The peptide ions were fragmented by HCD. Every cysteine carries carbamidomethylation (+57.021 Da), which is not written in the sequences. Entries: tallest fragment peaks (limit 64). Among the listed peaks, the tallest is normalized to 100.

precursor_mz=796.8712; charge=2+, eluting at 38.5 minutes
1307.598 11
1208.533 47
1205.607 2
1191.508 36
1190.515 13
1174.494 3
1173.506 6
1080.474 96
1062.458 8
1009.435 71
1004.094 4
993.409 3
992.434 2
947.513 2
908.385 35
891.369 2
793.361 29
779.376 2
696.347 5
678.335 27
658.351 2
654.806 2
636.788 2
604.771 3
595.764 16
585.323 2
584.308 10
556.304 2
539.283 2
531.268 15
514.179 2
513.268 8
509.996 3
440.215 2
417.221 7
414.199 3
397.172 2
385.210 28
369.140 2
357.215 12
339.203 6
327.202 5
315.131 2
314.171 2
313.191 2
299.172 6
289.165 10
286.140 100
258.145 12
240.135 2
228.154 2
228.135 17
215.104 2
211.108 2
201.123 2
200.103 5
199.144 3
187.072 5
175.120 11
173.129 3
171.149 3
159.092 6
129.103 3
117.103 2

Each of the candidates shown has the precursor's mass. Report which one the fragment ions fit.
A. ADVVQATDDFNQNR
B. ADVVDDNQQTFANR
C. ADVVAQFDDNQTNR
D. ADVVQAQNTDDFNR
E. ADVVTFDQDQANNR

A. Matched b and y ions by option: 17 for A, 8 for B, 10 for C, 12 for D and 9 for E.

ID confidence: 99%
Identified fragments: y1 = 175.120; y2 = 289.165; y3 = 417.221; y4 = 531.268; y5 = 678.335; y6 = 793.361; y7 = 908.385; y8 = 1009.435; y9 = 1080.474; y10 = 1208.533; y10²⁺ = 604.771; y11 = 1307.598; b2 = 187.072; b3 = 286.140; b4 = 385.210; b5 = 513.268; b6 = 584.308; y7-NH3 = 891.369; y10-H2O = 1190.515; y10-NH3 = 1191.508; y10-H2O²⁺ = 595.764; a3 = 258.145; a4 = 357.215; internal VV-CO = 171.149; internal VV = 199.144; internal QA = 200.103; internal DV = 215.104; internal VQ = 228.135; internal VQA = 299.172; internal DVV = 314.171; internal VVQ = 327.202